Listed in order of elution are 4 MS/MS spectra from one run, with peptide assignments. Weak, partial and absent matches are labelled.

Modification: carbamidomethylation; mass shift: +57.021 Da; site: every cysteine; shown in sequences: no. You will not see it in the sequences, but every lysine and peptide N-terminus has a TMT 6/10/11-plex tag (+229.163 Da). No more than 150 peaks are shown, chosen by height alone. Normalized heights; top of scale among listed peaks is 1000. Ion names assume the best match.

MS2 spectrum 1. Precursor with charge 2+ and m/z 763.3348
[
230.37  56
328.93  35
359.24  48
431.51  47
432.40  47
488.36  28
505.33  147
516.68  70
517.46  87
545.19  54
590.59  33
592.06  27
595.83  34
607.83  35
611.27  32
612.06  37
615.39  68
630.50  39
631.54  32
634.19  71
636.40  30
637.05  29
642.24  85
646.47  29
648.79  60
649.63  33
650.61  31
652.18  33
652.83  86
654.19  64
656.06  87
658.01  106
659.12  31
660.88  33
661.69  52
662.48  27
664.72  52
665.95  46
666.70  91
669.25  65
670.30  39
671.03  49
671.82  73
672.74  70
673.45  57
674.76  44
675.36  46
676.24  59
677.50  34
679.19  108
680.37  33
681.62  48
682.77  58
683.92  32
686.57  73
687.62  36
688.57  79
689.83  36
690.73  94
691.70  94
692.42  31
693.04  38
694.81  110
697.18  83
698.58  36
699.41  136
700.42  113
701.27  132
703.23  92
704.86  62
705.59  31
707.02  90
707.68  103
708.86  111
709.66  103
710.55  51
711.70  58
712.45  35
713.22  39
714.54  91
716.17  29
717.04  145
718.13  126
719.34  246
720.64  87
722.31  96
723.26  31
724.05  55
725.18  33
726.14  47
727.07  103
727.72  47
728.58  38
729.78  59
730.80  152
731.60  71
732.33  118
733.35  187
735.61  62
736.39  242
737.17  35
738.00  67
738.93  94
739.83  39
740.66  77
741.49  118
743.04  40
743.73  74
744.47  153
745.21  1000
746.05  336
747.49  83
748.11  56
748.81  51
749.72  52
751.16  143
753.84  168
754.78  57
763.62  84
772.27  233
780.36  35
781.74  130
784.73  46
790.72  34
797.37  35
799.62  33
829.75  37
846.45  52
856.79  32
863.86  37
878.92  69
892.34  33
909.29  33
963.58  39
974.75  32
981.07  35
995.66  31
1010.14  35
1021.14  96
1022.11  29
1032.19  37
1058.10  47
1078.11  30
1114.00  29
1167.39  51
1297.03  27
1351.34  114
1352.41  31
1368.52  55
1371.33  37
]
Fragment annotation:
mz,ion
505.33,y5
634.19,y6 +E
1167.39,y11
359.24,b1 +E
545.19,b3 +GE
892.34,b6 +SEM
517.46,a3
733.35,a5
Call: EGESEMEGGSER 0.45; or none of these 0.55

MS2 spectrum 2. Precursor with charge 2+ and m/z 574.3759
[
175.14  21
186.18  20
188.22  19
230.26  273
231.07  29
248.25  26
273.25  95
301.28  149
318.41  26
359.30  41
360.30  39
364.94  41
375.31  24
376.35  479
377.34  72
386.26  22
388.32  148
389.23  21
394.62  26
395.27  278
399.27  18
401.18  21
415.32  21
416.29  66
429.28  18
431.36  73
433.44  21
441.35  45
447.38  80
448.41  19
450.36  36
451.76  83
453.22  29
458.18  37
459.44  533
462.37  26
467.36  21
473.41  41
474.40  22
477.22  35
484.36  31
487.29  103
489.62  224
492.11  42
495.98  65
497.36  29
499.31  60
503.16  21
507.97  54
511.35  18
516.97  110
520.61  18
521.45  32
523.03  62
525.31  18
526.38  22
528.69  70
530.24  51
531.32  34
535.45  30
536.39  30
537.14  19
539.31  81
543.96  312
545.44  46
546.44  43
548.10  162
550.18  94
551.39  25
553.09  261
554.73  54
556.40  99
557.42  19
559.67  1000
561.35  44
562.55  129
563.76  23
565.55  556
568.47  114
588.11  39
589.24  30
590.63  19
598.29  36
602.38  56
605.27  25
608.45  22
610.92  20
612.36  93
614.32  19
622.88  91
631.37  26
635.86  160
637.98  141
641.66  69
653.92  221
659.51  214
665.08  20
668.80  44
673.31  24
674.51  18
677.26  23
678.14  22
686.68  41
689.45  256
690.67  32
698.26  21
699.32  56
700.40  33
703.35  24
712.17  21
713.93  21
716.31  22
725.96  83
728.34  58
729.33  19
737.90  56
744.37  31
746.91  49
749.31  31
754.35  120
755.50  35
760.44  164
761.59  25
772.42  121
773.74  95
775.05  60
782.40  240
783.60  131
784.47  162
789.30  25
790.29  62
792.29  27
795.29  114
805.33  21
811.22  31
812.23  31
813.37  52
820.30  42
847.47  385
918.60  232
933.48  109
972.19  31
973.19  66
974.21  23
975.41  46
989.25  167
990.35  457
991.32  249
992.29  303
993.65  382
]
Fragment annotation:
mz,ion
376.35,y1 +K
489.62,y2 +I
689.45,y4 +IS
760.44,y5 +A
847.47,y6 +S
301.28,b1 +A
388.32,b2 +S
459.44,b3 +A
659.51,b5 +IS
772.42,b6 +I
441.35,b3-H2O
273.25,a1
431.36,a3
565.55,prec-H2O²⁺
377.34,y1+i
389.23,b2+i
761.59,y5+i
Call: ASAISIK 0.45; or none of these 0.55

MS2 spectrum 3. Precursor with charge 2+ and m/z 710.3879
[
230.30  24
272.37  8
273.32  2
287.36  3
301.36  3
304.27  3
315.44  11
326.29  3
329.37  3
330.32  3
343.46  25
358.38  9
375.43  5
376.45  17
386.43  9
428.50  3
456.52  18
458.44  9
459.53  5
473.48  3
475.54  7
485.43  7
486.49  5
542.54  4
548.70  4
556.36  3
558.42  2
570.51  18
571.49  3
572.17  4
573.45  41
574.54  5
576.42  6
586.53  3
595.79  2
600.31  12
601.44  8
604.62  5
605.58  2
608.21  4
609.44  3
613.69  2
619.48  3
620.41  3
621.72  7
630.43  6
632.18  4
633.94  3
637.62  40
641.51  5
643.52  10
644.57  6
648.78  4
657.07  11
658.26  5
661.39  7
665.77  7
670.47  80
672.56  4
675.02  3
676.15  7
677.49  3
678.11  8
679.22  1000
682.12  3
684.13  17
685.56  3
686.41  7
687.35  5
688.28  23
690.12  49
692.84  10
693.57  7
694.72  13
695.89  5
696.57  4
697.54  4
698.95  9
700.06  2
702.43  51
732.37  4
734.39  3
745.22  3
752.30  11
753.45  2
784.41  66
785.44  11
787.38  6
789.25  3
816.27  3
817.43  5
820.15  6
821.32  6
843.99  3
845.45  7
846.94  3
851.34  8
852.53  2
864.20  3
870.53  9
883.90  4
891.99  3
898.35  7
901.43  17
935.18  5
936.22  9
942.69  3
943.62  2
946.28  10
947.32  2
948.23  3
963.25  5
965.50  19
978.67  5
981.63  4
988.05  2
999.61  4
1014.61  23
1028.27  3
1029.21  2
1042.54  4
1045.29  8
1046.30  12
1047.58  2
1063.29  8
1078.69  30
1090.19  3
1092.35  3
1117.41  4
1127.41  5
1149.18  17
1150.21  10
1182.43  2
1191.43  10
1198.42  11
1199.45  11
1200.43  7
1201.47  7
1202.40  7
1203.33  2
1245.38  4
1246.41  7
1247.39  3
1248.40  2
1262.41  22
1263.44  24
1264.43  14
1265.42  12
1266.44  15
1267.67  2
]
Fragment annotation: none
Call: unassigned

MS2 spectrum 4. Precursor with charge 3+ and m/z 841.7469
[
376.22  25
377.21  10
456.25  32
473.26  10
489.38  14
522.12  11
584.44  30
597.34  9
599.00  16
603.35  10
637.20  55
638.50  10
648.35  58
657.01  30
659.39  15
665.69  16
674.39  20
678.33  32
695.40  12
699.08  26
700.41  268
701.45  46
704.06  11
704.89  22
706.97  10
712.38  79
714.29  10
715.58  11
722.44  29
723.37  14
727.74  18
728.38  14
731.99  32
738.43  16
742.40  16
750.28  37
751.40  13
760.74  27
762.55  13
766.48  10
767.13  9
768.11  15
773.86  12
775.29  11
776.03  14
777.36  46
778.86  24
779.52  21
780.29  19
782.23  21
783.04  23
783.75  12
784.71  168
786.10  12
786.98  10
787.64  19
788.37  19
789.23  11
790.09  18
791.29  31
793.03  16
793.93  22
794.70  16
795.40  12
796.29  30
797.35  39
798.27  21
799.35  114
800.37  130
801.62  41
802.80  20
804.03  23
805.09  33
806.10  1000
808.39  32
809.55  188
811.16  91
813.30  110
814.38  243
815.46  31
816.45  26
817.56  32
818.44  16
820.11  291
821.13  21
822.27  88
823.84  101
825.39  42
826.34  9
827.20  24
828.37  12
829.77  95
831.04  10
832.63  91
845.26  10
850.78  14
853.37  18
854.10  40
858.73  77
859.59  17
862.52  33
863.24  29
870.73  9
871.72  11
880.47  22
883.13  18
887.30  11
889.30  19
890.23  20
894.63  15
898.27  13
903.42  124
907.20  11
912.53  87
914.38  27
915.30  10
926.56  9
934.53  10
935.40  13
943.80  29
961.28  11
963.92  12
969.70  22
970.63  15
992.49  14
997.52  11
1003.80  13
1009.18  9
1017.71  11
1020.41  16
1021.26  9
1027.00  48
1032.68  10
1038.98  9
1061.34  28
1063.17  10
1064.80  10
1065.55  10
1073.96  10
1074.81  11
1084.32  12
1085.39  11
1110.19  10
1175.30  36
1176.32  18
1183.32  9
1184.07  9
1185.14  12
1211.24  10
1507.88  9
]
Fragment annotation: none
Call: none found

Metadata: The biological material was derived from Homo sapiens. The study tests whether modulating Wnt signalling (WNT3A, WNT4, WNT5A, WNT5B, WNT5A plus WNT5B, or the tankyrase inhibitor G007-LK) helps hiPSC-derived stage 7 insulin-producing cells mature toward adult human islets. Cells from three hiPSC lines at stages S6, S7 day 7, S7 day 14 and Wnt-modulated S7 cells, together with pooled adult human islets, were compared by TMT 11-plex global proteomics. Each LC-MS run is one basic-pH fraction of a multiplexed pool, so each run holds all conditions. Recorded for this sample: run type: fraction series; material: hiPSC-derived pancreatic endocrine cells and adult pancreatic islets (mixed in TMT pool); extract: basic pH reversed-phase peptide fraction. The protease here was trypsin. Run on Orbitrap Fusion, fragmented with CID. MS2 resolution: low (0.5 m/z tolerance).